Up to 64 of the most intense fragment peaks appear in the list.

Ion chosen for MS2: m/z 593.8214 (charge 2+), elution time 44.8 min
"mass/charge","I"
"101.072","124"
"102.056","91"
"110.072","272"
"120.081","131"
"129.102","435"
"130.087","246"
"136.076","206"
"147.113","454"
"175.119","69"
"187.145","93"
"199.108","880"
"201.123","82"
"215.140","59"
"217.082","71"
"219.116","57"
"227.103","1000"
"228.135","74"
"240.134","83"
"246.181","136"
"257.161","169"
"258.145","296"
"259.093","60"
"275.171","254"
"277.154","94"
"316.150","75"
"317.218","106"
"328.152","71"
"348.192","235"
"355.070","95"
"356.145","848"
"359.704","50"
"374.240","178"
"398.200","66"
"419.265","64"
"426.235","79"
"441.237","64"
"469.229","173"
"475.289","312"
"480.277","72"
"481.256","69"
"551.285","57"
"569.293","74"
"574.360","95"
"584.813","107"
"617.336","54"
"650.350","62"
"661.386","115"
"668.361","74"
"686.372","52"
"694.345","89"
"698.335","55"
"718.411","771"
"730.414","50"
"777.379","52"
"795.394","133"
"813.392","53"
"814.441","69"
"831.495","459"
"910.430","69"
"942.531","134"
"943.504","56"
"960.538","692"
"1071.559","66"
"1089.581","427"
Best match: PEELGSVTVQK
Match confidence: 0.99
Other candidates: none in contention
PTMs: none; Elemental formula: C51H87N13O19; Precursor error: +3.5 ppm; Explained intensity: 76%; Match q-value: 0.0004; Protein match: Mitochondrial carrier homolog 2 (Mtch2, Q791V5); Location: 101-111; Organism: Mus musculus; Neutral mass: 1185.628 Da
Peak annotations: 101.072 (Q immonium) | 102.056 (E immonium) | 129.102 (y1-H2O) | 130.087 (y1-NH3) | 147.113 (y1) | 199.108 (a2) | 201.123 (internal VT) | 227.103 (b2) | 228.135 (internal VQ) | 257.161 (y2-H2O) | 258.145 (y2-NH3) | 259.093 (internal EE) | 275.171 (y2) | 328.152 (a3) | 356.145 (b3) | 374.240 (y3) | 441.237 (a4) | 469.229 (b4) | 475.289 (y4) | 574.360 (y5) | 584.813 (precursor-H2O++) | 661.386 (y6) | 694.345 (b7-H2O) | 718.411 (y7) | 795.394 (b8-H2O) | 813.392 (b8) | 831.495 (y8) | 942.531 (y9-H2O) | 943.504 (y9-NH3) | 960.538 (y9) | 1071.559 (y10-H2O) | 1089.581 (y10)

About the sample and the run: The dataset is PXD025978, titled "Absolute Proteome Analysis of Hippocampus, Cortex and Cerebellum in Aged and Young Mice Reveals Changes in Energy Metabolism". Origin (species): Mus musculus. Experimental condition: strain: C57BL/10J; extract: SDS lysate, MED FASP LysC and trypsin digest. The protease here was trypsin. These are HCD spectra acquired on Q Exactive HF.